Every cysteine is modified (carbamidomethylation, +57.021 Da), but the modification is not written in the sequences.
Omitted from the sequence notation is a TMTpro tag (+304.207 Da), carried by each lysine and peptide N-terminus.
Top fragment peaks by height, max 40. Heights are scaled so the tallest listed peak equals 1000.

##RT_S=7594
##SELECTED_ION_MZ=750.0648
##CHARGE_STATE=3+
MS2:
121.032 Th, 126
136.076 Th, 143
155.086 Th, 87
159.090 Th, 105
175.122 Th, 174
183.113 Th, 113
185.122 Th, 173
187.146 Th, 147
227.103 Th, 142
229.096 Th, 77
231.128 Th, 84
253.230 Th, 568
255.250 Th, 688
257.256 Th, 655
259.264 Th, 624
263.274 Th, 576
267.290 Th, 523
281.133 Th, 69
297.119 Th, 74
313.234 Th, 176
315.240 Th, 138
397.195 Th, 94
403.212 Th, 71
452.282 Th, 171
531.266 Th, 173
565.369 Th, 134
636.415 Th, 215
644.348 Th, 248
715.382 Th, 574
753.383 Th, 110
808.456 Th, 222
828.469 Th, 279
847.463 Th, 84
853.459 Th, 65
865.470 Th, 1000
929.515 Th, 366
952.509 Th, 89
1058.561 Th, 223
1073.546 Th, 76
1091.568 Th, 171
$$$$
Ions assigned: 175.122 is y1 | 403.212 is y3 | 531.266 is y4 | 644.348 is y5 | 715.382 is y6 | 828.469 is y7 | 929.515 is y8 | 1058.561 is y9 | 452.282 is b1 | 565.369 is b2 | 636.415 is b3 | 808.456 is b5 | 865.470 is b6 | 1091.568 is b8 | 847.463 is b6-H2O | 1073.546 is b8-H2O | 227.103 is internal PE
First choice: FIADGGPEVETIALQNNR, 99%
Formula: C92[13C]7H159N25[15N]2O32; Mass error: -4.2 ppm; Explained intensity: 44%; Order not fixed by the main ion series: D4-G5, P7-E8

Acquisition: Species: Cricetulus griseus. Experimental condition: run type: fraction series; strain: CHO-K1 GS; material: cells; extract: tryptic peptides, high pH reversed-phase fraction; fraction: fraction 2. Digestion: trypsin. Instrument | timsTOF Pro.